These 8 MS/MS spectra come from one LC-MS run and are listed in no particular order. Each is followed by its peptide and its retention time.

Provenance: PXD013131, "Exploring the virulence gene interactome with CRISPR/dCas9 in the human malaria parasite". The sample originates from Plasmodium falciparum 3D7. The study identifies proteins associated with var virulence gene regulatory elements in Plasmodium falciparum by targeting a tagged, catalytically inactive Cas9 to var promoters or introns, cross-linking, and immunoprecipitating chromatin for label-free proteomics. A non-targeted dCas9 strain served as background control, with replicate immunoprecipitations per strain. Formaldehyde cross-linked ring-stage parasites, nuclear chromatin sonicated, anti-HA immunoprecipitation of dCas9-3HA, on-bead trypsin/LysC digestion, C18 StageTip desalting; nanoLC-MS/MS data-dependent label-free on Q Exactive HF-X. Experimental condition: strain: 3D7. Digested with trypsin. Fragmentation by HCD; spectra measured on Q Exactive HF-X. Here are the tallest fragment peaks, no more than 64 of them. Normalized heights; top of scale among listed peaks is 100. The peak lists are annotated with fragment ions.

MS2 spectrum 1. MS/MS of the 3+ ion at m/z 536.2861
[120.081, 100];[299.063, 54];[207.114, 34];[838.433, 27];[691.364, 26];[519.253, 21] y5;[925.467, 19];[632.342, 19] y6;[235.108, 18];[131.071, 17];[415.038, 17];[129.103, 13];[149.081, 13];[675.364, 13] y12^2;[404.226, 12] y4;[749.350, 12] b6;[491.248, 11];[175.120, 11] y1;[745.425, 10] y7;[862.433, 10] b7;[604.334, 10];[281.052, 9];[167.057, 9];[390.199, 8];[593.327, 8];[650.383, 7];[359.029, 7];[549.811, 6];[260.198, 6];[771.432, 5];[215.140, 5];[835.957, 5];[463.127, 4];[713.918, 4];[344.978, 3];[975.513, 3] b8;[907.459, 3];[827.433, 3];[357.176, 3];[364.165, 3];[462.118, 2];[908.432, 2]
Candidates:
1. KENYDVILIDTAGR	confident, 99%
Another precursor seems to contribute: FSFSLTNEK/2 at m/z 536.77, with b2 235.11 | y3 390.20 | y4 491.25 | y5 604.33 | y6 691.36 | y7 838.43 | y8 925.47
RT: 54.8 min

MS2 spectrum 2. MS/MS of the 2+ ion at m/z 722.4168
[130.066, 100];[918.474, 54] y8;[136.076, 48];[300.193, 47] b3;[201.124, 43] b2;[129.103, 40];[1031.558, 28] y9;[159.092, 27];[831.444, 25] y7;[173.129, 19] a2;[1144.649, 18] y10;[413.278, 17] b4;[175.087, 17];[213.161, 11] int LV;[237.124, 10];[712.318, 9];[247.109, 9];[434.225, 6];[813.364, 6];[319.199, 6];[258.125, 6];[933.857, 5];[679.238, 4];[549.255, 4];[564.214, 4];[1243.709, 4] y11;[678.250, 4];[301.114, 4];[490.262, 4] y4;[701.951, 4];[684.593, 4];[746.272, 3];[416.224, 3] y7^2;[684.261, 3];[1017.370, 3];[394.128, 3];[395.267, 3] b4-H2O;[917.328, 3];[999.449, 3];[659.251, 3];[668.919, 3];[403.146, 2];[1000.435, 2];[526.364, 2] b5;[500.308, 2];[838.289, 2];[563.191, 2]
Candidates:
1. SLVLISPMISVER	confident, 99%
RT: 79.4 min

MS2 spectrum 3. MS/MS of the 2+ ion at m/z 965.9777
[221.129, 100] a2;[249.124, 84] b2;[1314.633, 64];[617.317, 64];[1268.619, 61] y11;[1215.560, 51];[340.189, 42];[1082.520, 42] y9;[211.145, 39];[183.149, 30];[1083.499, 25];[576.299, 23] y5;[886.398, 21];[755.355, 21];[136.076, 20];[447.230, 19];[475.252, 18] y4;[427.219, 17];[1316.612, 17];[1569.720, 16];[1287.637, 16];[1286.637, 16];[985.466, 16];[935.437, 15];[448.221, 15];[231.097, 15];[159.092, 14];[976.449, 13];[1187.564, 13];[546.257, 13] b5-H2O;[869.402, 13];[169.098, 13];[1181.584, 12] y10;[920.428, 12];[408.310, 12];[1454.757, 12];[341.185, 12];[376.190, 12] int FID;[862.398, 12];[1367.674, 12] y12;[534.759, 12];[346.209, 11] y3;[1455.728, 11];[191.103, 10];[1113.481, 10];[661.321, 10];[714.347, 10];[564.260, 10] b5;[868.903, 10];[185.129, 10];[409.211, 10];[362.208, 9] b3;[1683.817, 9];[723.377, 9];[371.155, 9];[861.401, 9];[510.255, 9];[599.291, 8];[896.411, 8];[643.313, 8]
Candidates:
1. TFIDSVSVFDMLTEAQK	confident, 99%
RT: 100.7 min

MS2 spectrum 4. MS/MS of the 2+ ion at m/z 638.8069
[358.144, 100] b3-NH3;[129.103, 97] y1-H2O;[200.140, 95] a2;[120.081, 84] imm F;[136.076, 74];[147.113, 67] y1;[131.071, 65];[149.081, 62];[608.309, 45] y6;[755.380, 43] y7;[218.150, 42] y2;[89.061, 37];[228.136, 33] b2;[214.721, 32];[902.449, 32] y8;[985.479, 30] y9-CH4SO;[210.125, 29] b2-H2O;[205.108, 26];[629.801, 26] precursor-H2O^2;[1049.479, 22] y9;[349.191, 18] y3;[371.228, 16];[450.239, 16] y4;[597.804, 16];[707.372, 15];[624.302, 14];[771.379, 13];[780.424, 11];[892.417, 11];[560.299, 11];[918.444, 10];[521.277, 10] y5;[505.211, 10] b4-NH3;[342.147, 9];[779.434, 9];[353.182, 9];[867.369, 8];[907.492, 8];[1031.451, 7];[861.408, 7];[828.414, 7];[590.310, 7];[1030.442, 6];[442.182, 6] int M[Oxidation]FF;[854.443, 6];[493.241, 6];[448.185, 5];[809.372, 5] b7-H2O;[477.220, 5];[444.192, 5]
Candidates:
1. QVM[Oxidation]FFSATMAK	confident, 99%
RT: 55.5 min

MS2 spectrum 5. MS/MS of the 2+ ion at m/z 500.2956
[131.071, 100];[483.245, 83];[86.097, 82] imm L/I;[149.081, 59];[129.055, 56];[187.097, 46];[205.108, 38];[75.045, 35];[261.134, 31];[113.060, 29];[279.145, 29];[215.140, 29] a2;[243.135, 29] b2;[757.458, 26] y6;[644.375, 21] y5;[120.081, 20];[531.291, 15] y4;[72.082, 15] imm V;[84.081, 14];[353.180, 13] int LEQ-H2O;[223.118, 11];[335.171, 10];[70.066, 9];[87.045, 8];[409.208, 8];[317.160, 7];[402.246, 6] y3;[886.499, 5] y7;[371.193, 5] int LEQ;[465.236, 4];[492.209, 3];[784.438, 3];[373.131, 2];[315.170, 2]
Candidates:
1. LEILEQVR	confident, 99%
RT: 52.4 min

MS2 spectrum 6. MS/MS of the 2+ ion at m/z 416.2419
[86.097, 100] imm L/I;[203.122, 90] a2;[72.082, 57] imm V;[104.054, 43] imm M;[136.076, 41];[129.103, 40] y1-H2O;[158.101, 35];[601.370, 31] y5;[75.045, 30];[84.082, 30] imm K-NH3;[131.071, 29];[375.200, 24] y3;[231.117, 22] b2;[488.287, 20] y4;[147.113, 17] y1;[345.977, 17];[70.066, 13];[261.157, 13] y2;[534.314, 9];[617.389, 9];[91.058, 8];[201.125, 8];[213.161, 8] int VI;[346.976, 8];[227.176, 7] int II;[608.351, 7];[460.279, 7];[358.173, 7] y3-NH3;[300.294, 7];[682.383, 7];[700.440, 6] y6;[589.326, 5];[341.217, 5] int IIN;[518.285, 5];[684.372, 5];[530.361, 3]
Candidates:
1. MVIINNK	confident, 99%
RT: 30.8 min

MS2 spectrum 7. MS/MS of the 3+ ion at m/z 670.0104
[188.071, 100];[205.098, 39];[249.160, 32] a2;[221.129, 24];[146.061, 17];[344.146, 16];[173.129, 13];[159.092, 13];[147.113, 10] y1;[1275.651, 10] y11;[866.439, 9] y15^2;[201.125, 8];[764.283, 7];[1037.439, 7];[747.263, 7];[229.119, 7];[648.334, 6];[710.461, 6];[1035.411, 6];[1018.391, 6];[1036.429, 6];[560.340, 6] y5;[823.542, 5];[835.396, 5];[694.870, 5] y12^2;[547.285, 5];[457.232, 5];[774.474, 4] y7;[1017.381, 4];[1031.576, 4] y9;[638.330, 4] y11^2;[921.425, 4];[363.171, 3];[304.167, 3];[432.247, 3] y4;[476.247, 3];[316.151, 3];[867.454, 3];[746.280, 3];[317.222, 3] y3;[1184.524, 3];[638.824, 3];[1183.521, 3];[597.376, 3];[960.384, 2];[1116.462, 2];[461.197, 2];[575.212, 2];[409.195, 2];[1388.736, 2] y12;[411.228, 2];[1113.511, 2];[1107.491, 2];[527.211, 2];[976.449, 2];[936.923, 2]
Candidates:
1. YLDDLIDEEQTIKDAVK	confident, 99%
RT: 73.2 min

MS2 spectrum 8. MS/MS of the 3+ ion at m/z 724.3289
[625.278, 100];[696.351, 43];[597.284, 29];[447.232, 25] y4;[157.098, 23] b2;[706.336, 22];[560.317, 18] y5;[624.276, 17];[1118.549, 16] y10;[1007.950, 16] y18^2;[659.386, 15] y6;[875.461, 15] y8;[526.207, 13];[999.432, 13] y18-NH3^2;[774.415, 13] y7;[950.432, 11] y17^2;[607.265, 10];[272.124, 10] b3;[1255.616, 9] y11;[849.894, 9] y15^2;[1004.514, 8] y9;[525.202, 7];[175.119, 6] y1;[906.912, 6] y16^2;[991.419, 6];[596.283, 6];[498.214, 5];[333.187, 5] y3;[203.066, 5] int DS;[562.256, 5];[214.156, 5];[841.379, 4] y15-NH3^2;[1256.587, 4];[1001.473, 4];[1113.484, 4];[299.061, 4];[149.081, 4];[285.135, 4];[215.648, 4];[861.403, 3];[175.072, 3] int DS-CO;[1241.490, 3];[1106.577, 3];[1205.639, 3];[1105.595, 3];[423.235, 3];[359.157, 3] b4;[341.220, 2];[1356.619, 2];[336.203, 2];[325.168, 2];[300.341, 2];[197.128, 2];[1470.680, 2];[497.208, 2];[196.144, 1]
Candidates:
1. GVDSNNNNTHNETDVINSAR	confident, 99%
RT: 30.2 min